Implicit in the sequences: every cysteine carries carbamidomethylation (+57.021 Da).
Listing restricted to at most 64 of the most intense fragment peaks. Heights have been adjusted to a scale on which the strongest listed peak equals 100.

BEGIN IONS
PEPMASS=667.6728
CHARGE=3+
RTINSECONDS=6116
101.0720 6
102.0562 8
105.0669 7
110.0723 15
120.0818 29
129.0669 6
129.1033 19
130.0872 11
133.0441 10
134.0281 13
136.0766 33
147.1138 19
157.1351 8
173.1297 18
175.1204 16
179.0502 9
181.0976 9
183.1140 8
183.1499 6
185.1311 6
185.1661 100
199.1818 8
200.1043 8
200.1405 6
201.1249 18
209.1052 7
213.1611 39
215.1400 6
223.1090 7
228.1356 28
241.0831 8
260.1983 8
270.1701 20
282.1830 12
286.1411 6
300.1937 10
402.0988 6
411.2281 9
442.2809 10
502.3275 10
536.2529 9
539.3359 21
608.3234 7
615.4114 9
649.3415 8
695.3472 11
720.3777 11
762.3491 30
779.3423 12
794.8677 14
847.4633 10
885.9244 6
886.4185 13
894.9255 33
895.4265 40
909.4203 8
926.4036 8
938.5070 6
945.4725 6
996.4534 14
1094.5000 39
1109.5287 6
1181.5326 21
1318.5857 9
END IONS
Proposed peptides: {"VLSIAQAHSPAFSCEQ(+0.98)VR": 0.99}
PTMs: deamidation on Q16
From protein: Monocyte differentiation antigen CD14 (CD14, P08571)
Location: 174-191
Observed mass: 1999.997 Da
Order taken from the database: V1-L2, A5-A7, P10-A11, S13-V17
Annotated peaks: 175.1204 y1 +R, 779.3423 y6, 926.4036 y7 +F, 1094.5000 y9 +PA, 1181.5326 y10 +S, 1318.5857 y11 +H, 794.8677 y14(2+) +AQA, 894.9255 y16(2+) +SI, 213.1611 b2 +VL, 300.1937 b3 +S, 885.9244 y16-H2O(2+), 886.4185 y16-NH3(2+), 282.1830 b3-H2O, 185.1661 a2, 157.1351 internal IA-CO, 173.1297 internal LS-CO, 183.1140 internal LS-H2O, 185.1311 internal IA, 200.1043 internal AQ, 201.1249 internal LS, 209.1052 internal AH, 101.0720 immonium Q, 102.0562 immonium E, 110.0723 immonium H, 120.0818 immonium F, 133.0441 immonium C(cam), 895.4265 y16(2+) 13C

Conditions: The material is from Homo sapiens. The sample: method: Q Exactive, LC-MS/MS. Protein digestion was performed with trypsin. Fragmentation used: HCD.